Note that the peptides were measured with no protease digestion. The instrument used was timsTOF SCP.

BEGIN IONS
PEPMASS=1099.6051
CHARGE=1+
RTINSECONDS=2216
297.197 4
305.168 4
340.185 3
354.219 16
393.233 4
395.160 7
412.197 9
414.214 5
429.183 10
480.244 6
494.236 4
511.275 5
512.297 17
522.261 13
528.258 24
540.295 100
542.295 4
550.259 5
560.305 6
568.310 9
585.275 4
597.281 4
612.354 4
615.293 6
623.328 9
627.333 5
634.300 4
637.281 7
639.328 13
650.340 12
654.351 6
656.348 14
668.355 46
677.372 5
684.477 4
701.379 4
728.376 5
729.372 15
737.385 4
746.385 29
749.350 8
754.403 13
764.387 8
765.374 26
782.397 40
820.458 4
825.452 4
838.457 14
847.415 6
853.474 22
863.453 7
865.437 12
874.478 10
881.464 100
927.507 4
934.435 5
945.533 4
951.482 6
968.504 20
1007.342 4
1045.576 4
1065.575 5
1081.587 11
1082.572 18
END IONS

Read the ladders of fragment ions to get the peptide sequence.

Precursor m/z 1099.6051, charge 1+, neutral mass 1098.598 Da.

y series, C-terminal end first, starting from the mass of water plus a proton (19.018):
y? 560.305: +541.287 = a gap (residues unknown)
y? 746.385: +186.080 = W
y? 874.478: +128.093 = K
Difference between MH+ and the last y ion: 225.13 = tentatively P + Q, order unknown

b ions in order from the N-terminus, measured from a proton (1.007):
b? 354.219: +353.212 = a gap (residues unknown)
b? 540.295: +186.076 = W
b? 668.355: +128.060 = Q
b? 782.397: +114.042 = N
b? 881.464: +99.067 = V
b? 968.504: +87.040 = S
What remains between the final b ion and the whole peptide (MH+, less water)? 113.09 = L/I

So far the sequence reads (225.13 Da)KWQNVSL, with masses in place of the unread parts. I and L are not distinguished.

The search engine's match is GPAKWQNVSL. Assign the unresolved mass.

GPA weighs 225.111, for the gap of 225.13.
Its calculated mass is 1098.582 Da, and the precursor gives 1098.598.

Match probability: 0.99
What each peak is:
560.31 → y5
746.39 → y6
874.48 → y7
354.22 → b4
540.30 → b5
668.36 → b6
782.40 → b7
881.46 → b8
968.50 → b9
542.30 → y5-H2O
728.38 → y6-H2O
927.51 → y8-H2O
650.34 → b6-H2O
764.39 → b7-H2O
765.37 → b7-NH3
863.45 → b8-H2O
951.48 → b9-NH3
512.30 → a5
754.40 → a7
853.47 → a8
1081.59 → p-H2O
1082.57 → p-NH3
297.20 → int(PAK)
429.18 → int(WQN)
528.26 → int(WQNV)